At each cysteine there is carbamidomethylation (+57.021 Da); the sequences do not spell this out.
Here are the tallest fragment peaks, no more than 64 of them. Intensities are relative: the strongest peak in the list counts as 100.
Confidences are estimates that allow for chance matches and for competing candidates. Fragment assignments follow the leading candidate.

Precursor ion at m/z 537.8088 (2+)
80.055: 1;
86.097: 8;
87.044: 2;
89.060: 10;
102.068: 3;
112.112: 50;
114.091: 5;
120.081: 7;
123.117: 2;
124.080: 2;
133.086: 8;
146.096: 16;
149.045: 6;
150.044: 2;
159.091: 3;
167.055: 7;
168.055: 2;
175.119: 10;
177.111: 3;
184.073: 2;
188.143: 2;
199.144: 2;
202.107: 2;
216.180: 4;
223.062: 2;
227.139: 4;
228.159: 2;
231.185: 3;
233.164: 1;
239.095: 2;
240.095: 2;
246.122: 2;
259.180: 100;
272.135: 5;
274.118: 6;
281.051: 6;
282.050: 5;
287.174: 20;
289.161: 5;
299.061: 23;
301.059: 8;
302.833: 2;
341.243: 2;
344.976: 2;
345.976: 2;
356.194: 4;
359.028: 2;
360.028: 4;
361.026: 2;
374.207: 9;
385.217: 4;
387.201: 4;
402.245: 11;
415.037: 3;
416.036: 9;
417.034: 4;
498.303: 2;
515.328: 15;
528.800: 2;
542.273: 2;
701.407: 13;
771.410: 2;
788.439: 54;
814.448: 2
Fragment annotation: 175.119 y1 +R | 289.161 y2 +N | 402.245 y3 +L | 515.328 y4 +I | 701.407 y5 +W | 788.439 y6 +S | 287.174 b2 +[Delta:H(2)C(2)]-FL | 374.207 b3 +S | 272.135 y2-17 | 385.217 y3-17 | 498.303 y4-17 | 771.410 y6-17 | 356.194 b3-18 | 542.273 b4-18 | 146.096 a1 | 259.180 a2 | 528.800 precursor-18^2 | 246.122 internal-SW-28 | 274.118 internal-SW | 387.201 internal-LSW | 86.097 imm(L/I) | 120.081 imm(F) | 159.091 imm(W)
Best match: [Delta:H(2)C(2)]-FLSWILNR, leaning

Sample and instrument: Sample: Mus musculus. Sample details: strain: C57BL/6; material: jejunum enterocytes. Peptides were produced with trypsin as the protease. Ions fragmented via HCD.